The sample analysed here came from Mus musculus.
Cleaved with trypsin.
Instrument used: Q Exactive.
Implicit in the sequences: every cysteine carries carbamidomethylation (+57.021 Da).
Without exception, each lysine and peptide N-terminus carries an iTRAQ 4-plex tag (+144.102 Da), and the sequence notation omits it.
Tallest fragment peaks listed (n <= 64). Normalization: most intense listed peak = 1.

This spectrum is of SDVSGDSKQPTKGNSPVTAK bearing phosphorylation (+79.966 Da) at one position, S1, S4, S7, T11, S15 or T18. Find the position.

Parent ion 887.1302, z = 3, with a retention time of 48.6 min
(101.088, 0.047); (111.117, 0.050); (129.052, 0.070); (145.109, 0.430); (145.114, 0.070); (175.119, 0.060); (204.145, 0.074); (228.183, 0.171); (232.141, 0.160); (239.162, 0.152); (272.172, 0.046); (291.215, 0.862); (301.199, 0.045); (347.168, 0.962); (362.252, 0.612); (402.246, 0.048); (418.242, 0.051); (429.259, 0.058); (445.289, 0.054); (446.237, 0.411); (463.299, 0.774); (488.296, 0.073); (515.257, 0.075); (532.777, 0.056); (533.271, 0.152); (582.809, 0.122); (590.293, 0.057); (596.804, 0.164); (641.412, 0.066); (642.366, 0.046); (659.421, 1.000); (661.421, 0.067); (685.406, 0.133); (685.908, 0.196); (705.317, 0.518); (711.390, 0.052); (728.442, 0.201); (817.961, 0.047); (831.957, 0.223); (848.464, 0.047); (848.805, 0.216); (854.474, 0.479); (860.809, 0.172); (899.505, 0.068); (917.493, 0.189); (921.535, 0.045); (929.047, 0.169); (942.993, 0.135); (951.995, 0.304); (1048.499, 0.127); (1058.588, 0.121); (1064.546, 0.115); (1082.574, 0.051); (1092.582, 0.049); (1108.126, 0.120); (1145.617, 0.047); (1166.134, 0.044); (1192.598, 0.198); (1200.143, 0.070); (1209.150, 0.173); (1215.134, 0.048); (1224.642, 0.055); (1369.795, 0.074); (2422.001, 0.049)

Localized to S15: SDVSGDSKQPTKGNS[Phospho]PVTAK. The ions y3 at 463.299 and y5 at 659.421 fit S15 and not T18. b12++ at 831.957 and b14++ at 917.493 can be explained by S15 but not by T11. There is a fit between b12++ at 831.957, b14++ at 917.493 and b9 at 1192.598 and S15, and none between b12++ at 831.957, b14++ at 917.493 and b9 at 1192.598 and S7.

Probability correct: 99%
Fragment assignments:
m/z 659.421: y5
m/z 347.168: b2
m/z 291.215: y1
m/z 463.299: y3
m/z 362.252: y2
m/z 705.317: b6
m/z 854.474: precursor-H3PO4+++
m/z 145.109: whole tag
m/z 446.237: b3
m/z 951.995: b15-H3PO4++
m/z 831.957: b12++
m/z 728.442: y6-H3PO4
m/z 1192.598: b9
m/z 685.908: y11-H3PO4++ M+1
m/z 917.493: b14++
m/z 929.047: y14-H3PO4++
m/z 596.804: b9++
m/z 232.141: b1
m/z 533.271: b4
m/z 685.406: y11-H3PO4++
m/z 1058.588: y17-H3PO4++
m/z 1108.126: y18-H3PO4++
m/z 1064.546: b8
m/z 515.257: b4-H2O
m/z 204.145: a1
m/z 1369.795: y11-H3PO4
m/z 488.296: int(SKQ)
m/z 899.505: y8-H3PO4
m/z 641.412: y5-H2O
m/z 590.293: b5
m/z 532.777: b8++
m/z 445.289: y3-H2O
m/z 418.242: a3
m/z 642.366: int(PTKGN)